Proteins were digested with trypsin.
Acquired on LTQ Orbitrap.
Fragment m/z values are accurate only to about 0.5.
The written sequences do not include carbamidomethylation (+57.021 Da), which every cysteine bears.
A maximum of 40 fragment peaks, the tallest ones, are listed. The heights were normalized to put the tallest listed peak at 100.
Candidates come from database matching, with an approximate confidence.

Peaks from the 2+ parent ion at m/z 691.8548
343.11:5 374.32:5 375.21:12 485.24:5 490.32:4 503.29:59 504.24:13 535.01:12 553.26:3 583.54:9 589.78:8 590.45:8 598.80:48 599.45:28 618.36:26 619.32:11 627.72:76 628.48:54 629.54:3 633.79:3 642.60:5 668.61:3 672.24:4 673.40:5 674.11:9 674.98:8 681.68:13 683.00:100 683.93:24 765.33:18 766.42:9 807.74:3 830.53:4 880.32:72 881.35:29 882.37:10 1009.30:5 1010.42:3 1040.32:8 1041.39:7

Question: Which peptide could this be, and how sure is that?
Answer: ADRPIPDDERAK, probability 99%

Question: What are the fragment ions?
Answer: 683.00 [prec-H2O++]; 880.32 [b8+]; 503.29 [y4+]; 598.80 [y10++]; 881.35 [b8+ M+1]; 618.36 [y5+]; 765.33 [b7+]; 504.24 [y4+ M+1]; 619.32 [y5+ M+1]; 766.42 [b7+ M+1]; 589.78 [y10-H2O++]; 485.24 [y4-H2O+]; 343.11 [b3+]; 1009.30 [b9+]; 374.32 [y3+]; 553.26 [b5+]; 1010.42 [b9+ M+1]

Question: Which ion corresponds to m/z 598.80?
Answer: The annotation at m/z 598.80 is y10++, which stands for the last 10 residues (RPIPDDERAK), charge 2+.

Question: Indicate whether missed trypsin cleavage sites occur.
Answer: Cleavage did not occur after R10; the total is 1.

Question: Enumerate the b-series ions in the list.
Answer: b3, b5, b7, b8 and b9.

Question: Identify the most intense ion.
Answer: m/z 683.00 is identified as prec-H2O++, representing the whole peptide after loss of water.